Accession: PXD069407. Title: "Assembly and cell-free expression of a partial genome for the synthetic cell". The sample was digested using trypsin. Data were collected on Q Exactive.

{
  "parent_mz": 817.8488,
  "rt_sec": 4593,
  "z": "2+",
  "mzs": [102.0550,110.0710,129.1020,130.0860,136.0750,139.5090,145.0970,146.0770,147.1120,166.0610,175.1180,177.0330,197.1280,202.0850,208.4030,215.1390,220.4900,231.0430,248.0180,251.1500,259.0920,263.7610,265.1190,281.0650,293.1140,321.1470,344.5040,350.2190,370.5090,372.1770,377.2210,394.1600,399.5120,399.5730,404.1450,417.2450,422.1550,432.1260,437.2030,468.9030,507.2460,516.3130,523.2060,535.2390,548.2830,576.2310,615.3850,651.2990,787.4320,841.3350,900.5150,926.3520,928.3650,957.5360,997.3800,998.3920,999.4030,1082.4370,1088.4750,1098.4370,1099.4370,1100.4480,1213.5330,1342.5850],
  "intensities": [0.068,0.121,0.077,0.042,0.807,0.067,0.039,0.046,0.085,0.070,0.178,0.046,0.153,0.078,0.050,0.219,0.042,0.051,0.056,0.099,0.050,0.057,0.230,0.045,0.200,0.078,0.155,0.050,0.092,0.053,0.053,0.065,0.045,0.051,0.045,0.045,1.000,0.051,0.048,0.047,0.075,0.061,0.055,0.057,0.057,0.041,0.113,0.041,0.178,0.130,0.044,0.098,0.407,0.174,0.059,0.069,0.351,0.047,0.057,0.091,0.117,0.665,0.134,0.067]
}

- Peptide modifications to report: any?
  Nope.

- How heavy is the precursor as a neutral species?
  1633.683 Da = 2 × (m/z − 1.00728).

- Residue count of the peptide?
  15 amino acid residues.

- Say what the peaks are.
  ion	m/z
y1 +K	147.1120
y3 +VM	377.2210
y5 +GN	548.2830
y6 +C	651.2990
y8 +CS	841.3350
y9 +S	928.3650
y10 +A	999.4030
y11 +T	1100.4480
y12 +I	1213.5330
y13 +E	1342.5850
b2 +YE	293.1140
b3 +E	422.1550
b4 +I	535.2390
y1-H2O	129.1020
y1-NH3	130.0860
y11-H2O	1082.4370
b3-H2O	404.1450
a2	265.1190
a3	394.1600
a4	507.2460
int IT-H2O	197.1280
int IT	215.1390
int EE	259.0920
int EEI	372.1770
imm(E)	102.0550
imm(Y)	136.0750

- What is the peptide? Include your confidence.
  1. YEEITASCSCGNVMK - 0.99

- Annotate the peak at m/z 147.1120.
  The peak at m/z 147.1120 belongs to y1, i.e. the last residue (K), charge 1+.

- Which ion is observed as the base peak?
  The ion at m/z 422.1550 is b3, corresponding to the first 3 residues (YEE), charge 1+.

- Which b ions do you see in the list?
  b2, b3 and b4.

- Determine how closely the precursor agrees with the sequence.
  The computed m/z is 817.8466; the error is therefore +2.7 ppm.